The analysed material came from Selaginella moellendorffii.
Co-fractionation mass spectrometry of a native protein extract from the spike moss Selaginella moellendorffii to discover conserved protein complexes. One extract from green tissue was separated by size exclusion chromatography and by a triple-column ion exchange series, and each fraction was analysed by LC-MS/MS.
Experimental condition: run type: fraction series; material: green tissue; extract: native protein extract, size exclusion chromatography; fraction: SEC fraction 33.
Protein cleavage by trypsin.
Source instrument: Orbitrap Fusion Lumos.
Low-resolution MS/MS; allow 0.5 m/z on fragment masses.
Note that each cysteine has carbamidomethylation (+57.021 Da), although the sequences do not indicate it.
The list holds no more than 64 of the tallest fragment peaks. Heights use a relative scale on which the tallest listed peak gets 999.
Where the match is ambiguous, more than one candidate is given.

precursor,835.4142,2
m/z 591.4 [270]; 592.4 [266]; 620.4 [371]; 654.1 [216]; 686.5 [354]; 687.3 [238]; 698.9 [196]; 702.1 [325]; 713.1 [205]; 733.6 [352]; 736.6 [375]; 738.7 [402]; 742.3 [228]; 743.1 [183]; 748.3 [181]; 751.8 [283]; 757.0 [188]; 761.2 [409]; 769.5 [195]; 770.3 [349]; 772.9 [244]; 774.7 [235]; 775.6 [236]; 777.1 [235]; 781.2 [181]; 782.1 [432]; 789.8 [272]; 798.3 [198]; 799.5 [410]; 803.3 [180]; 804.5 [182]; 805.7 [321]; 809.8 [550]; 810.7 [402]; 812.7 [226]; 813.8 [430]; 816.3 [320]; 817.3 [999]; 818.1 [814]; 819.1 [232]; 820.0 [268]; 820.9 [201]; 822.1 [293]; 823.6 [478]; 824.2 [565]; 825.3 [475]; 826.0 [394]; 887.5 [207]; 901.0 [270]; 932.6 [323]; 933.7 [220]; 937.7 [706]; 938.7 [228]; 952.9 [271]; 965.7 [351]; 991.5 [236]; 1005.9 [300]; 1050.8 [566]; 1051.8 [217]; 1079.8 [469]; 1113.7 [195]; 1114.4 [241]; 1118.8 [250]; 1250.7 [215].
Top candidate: VIDEYIQAFGNSWK (confidence 90%)
Modified residues: none
Formula: C78H112N18O23
Bond coverage: 6 of 13
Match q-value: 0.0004
Species: Selaginella moellendorffii
Precursor neutral mass: 1668.814 Da
Order not shown by the fragments: V1-Y5, G10-N11, S12-K14
Annotated peaks:
mz,ion
591.4,y5
738.7,y6
809.8,y7
937.7,y8
1050.8,y9
620.4,b5
733.6,b6
932.6,b8
1079.8,b9
1250.7,b11
1118.8,b10-H2O
933.7,b8 isotope
938.7,y8 isotope
1051.8,y9 isotope